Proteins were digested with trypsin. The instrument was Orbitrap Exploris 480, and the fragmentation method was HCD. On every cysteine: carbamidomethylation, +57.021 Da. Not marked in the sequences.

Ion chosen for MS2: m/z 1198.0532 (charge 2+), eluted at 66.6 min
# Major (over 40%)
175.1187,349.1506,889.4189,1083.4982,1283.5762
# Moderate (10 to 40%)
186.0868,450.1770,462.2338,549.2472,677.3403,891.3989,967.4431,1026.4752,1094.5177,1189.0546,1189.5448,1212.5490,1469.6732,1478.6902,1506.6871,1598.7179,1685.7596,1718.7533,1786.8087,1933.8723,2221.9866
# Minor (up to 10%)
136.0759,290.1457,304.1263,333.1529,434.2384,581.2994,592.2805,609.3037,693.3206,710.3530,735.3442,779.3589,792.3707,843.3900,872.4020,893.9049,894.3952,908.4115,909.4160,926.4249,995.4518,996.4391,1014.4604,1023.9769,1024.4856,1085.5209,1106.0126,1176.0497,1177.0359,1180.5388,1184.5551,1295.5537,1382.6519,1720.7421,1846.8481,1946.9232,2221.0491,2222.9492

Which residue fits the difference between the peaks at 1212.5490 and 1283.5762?
Gap: 71.0272 | Match: alanine (A) | Residue mass: 71.0371

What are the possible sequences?
ANYLFTSESVAEGHPDKVCDR 0.99

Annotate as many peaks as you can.
136.0759 immonium Y | 175.1187 y1 | 186.0868 b2 | 290.1457 y2 | 349.1506 b3 | 434.2384 a4 | 450.1770 y3 | 462.2338 b4 | 549.2472 y4 | 592.2805 b5-NH3 | 609.3037 b5 | 677.3403 y5 | 693.3206 b6-NH3 | 710.3530 b6 | 735.3442 y13++ | 779.3589 b7-H2O | 792.3707 y6 | 843.3900 y15++ | 872.4020 y7-NH3 | 889.4189 y7 | 893.9049 y16++ | 908.4115 b8-H2O | 926.4249 b8 | 967.4431 y17++ | 995.4518 b9-H2O | 996.4391 b9-NH3 | 1023.9769 y18++ | 1024.4856 y18++ isotope | 1026.4752 y8 | 1083.4982 y9 | 1094.5177 b10-H2O | 1189.0546 p-H2O++ | 1189.5448 p-NH3++ | 1212.5490 y10 | 1283.5762 y11 | 1382.6519 y12 | 1469.6732 y13 | 1478.6902 a14 | 1506.6871 b14 | 1598.7179 y14 | 1685.7596 y15 | 1718.7533 b16 | 1786.8087 y16 | 1846.8481 b17 | 1933.8723 y17

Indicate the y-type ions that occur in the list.
y1, y2, y3, y4, y5, y6, y7, y8, y9, y10, y11, y12, y13, y14, y15, y16, y17 and y18.

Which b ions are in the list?
b2, b3, b4, b5, b6, b8, b14, b16 and b17.

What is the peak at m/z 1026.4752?
m/z 1026.4752 is labelled y8, which refers to the last 8 residues (HPDKVCDR), charge 1+.

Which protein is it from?
Methionine adenosyltransferase (metK, Q1MMC2, Rhizobium johnstonii), residues 3 to 23 (other genes whose proteins hold it: 10).